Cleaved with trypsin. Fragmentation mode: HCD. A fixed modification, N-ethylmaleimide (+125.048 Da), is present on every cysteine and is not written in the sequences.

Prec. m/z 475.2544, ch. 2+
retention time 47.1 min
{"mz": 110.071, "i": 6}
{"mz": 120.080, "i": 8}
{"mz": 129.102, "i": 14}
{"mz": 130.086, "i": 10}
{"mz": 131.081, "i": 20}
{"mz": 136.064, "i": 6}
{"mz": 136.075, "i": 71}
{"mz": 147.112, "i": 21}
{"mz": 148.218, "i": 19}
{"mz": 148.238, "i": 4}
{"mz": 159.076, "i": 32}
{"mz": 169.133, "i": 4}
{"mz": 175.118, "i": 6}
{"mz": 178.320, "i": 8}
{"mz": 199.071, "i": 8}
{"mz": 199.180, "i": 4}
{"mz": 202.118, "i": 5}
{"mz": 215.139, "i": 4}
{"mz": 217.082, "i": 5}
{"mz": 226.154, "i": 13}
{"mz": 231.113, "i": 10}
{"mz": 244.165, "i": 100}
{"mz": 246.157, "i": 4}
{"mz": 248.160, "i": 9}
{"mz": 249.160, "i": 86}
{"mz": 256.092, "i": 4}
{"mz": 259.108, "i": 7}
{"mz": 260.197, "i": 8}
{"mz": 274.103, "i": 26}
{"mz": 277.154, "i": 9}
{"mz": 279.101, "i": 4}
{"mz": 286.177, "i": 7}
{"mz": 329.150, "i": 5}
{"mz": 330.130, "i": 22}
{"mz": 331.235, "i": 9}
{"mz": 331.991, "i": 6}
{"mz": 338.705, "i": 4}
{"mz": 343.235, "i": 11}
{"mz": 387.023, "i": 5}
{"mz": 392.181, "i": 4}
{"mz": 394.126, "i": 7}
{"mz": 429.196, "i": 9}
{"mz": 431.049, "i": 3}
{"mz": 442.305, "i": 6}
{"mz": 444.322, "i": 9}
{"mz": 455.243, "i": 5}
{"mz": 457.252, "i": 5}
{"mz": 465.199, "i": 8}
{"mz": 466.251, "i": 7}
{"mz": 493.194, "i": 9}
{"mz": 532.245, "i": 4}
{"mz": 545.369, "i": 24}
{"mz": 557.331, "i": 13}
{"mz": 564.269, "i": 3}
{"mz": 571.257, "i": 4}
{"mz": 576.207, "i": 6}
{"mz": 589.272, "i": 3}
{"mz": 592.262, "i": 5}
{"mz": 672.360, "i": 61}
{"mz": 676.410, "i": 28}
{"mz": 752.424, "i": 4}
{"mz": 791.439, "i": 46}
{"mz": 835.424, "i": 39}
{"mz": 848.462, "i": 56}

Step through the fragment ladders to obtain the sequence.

The precursor appears at m/z 475.2544 with charge 2+; its neutral mass is 948.494 Da.

y ladder, starting at 19.018 for water plus a proton, read from the C-terminus:
y1 147.112: +128.094 = K
y2 260.197: +113.085 = L/I
y3 331.235: +71.038 = A
y4 444.322: +113.087 = L/I
y5 545.369: +101.047 = T
y6 676.410: +131.041 = M
y7 791.439: +115.029 = D
y8 848.462: +57.023 = G
Final y -> MH+: 101.04 = T

b ladder (N-terminus first), start = proton (1.007):
b2 159.076: +158.069 = a mass that would fit A + S, or G + T
b3 274.103: +115.027 = D

Matched to TGDMTLALK, 948.495 Da calc. The mass differences alone cannot distinguish L from I.

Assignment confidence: 0.99
Peak identities: y1 = 147.112; y2 = 260.197; y3 = 331.235; y4 = 444.322; y5 = 545.369; y6 = 676.410; y6^2 = 338.705; y7 = 791.439; y8 = 848.462; b2 = 159.076; b3 = 274.103; y1-H2O = 129.102; y1-NH3 = 130.086; b3-H2O = 256.092; a2 = 131.081; precursor-H2O^2 = 466.251; int(TLA) = 286.177
Likely interfering peptide: LYDDVVPK/2 at m/z 474.75, with y2 = 244.165; b2 = 277.154; y3 = 343.235; b3 = 392.181; y4 = 442.305; y5 = 557.331; y6 = 672.360; y7 = 835.424